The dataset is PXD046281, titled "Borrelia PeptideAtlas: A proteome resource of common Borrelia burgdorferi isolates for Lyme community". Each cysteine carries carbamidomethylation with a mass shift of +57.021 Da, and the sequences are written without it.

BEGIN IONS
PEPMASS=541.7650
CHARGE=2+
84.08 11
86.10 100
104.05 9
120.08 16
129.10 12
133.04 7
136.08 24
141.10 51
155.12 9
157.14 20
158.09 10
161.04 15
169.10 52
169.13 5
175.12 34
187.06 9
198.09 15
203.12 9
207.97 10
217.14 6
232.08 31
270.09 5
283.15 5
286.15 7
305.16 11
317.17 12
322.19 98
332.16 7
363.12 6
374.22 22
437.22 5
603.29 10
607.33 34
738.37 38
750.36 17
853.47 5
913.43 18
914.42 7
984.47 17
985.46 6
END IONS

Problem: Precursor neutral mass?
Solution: The neutral mass is 1081.515 Da, from (m/z − 1.00728) × 2.

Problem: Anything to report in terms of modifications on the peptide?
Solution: Negative.

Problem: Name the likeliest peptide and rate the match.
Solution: CAIMGLDFR
Confidence: secure, 99%
Runners-up: nothing close

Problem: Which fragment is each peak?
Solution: [(86.10, "immonium L/I"), (104.05, "immonium M"), (120.08, "immonium F"), (133.04, "a1"), (158.09, "y1-NH3"), (175.12, "y1"), (232.08, "b2"), (286.15, "int GLD"), (305.16, "y2-NH3"), (317.17, "a3"), (322.19, "y2"), (437.22, "y3"), (607.33, "y5"), (738.37, "y6")]

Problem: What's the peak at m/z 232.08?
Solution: m/z 232.08 is assigned as b2, that is, the first 2 residues (CA), charge 1+.

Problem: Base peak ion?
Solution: The signal at m/z 86.10 corresponds to immonium L/I, namely the immonium ion of leucine or isoleucine.